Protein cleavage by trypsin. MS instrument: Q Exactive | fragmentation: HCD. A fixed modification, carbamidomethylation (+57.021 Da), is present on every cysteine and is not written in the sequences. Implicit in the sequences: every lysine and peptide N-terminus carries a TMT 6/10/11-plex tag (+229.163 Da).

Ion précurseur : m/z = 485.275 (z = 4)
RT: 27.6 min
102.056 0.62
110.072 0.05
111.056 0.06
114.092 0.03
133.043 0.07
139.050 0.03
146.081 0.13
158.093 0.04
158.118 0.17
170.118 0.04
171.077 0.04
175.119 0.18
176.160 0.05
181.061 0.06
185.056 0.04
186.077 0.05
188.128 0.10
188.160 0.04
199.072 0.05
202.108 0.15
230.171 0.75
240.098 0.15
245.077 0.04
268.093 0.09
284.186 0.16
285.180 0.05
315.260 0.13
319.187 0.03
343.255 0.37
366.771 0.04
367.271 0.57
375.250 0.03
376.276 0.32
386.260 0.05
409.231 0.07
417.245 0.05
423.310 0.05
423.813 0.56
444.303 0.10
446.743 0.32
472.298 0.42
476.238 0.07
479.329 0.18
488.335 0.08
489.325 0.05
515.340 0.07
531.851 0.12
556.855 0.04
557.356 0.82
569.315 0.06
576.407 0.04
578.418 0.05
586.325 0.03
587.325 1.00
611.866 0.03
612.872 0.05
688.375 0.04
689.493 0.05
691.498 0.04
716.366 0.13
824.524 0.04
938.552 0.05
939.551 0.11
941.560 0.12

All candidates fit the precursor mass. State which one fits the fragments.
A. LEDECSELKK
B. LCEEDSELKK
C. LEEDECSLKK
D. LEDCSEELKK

Candidate A: LEDECSELKK. b and y ions matched: 10 for A, 6 for B, 7 for C and 7 for D.

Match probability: 99%
Assignments: 102.056 imm E, 133.043 imm C(cam), 230.171 intact tag, 245.077 int. ED, 315.260 a1, 343.255 b1, 367.271 y2 2+, 376.276 y1, 423.813 y3 2+, 444.303 a2, 472.298 b2, 479.329 y4-H2O 2+, 488.335 y4 2+, 531.851 y5 2+, 569.315 b3-H2O, 587.325 b3, 611.866 y6 2+, 688.375 a4, 716.366 b4